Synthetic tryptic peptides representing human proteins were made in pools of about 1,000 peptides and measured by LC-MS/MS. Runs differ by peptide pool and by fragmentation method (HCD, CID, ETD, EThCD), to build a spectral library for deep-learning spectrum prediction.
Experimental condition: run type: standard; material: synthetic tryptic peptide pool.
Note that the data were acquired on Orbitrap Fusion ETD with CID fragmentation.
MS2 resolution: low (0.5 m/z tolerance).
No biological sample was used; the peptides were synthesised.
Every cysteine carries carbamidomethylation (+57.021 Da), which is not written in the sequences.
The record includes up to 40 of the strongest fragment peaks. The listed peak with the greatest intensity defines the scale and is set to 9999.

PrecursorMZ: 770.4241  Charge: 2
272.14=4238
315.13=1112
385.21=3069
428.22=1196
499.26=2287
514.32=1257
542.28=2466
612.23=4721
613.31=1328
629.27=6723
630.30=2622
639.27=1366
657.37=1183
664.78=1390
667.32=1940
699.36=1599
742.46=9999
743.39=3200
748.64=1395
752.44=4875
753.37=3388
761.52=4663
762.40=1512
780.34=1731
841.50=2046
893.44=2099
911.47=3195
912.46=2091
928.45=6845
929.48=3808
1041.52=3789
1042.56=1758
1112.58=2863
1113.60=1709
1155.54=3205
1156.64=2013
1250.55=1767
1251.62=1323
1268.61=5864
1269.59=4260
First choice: DQALAISVLDELPR
Estimated confidence: almost certain, 99%
Modifications: none; Elemental formula: C67H114N18O23; Theoretical neutral mass: 1538.8304 Da; Matched intensity: 82%; Precursor neutral mass: 1538.834 Da; Order not fixed by the main ion series: D1-A3, P13-R14
Peaks accounted for: y2 272.14; b3 315.13; y3 385.21; b4 428.22; b5 499.26; y4 514.32; b6 612.23; b6 isotope 613.31; y5 629.27; y5 isotope 630.30; b7 699.36; y6 742.46; y6 isotope 743.39; precursor-H2O++ 761.52; b8-H2O 780.34; y7 841.50; b9-H2O 893.44; b9 911.47; b9 isotope 912.46; y8 928.45; y8 isotope 929.48; y9 1041.52; y9 isotope 1042.56; y10 1112.58; y10 isotope 1113.60; b11 1155.54; b11 isotope 1156.64; b12-H2O 1250.55; b12 1268.61; b12 isotope 1269.59